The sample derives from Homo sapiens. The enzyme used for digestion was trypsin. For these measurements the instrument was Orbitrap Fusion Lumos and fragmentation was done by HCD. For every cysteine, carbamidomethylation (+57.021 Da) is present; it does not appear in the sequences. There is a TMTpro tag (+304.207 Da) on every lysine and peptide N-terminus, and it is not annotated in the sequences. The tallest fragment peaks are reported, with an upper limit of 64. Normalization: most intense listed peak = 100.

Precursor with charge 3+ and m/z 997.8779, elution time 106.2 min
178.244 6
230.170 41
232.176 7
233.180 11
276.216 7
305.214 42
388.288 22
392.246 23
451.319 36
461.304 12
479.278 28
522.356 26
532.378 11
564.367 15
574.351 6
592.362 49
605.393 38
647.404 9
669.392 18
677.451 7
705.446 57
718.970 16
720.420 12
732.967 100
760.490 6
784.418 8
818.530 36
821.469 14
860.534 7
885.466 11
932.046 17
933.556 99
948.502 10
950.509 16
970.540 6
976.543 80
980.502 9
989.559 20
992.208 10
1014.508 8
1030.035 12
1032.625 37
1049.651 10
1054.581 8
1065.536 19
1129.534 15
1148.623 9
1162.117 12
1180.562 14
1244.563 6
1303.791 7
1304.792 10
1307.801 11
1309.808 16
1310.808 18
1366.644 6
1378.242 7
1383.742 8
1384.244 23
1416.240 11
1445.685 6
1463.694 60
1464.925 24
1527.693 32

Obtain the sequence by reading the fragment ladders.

The precursor has m/z 997.8779 and charge 3+, which gives a neutral mass of 2990.612 Da.

Take water plus a proton (19.018) as the start and read the y series from the C-terminus:
y1 451.319: +432.301 = K(+304.21)
y2 522.356: +71.037 = A
y3 669.392: +147.036 = M(+15.99)
y4 784.418: +115.026 = D
y5 885.466: +101.048 = T
y6 1014.508: +129.042 = E
y7 1129.534: +115.026 = D
y8 1244.563: +115.029 = D
y10 1527.693: +283.130 = perhaps P + W (order unknown)
The gap from the last y ion to the whole peptide (MH+) is 1463.93, which corresponds to an open gap

b ions read from the N-terminal end; the starting point is a proton (1.007):
b1 392.246: +391.239 = S with the terminal +304.21
b2 479.278: +87.032 = S
b3 592.362: +113.084 = L/I
b4 705.446: +113.084 = L/I
b5 818.530: +113.084 = L/I
b6 933.556: +115.026 = D
b7 1032.625: +99.069 = V
b8 1464.925: +432.300 = K(+304.21)

Reading, N- to C-terminus: SSLLLDVK[283.130 Da]DDETDM[+15.9949]AK (unresolved stretches are given as masses). Mass does not tell L from I, so L stands for either.

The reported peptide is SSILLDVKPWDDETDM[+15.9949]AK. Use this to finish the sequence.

The gap of 283.130 is PW, calculated 283.132.
Whole peptide: calculated 2990.609 Da, measured 2990.612.

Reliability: 99%
Fragment assignments: 451.319 = y1, 522.356 = y2, 669.392 = y3, 784.418 = y4, 885.466 = y5, 1014.508 = y6, 1129.534 = y7, 1244.563 = y8, 1527.693 = y10, 980.502 = y11^2, 1030.035 = y12^2, 392.246 = b1, 479.278 = b2, 592.362 = b3, 705.446 = b4, 818.530 = b5, 933.556 = b6, 1032.625 = b7, 1464.925 = b8, 732.967 = b8^2, 932.046 = b11^2, 989.559 = b12^2, 1162.117 = b15^2, 605.393 = y3-CH4SO, 720.420 = y4-CH4SO, 821.469 = y5-CH4SO, 950.509 = y6-CH4SO, 1065.536 = y7-CH4SO, 1180.562 = y8-CH4SO, 1366.644 = y9-CH4SO, 1463.694 = y10-CH4SO, 948.502 = y11-CH4SO^2, 574.351 = b3-H2O, 564.367 = a3, 677.451 = a4, 976.543 = precursor-CH4SO^3, 992.208 = precursor-NH3^3, 532.378 = VK internal, 647.404 = DVK internal, 760.490 = LDVK internal, 305.214 = intact tag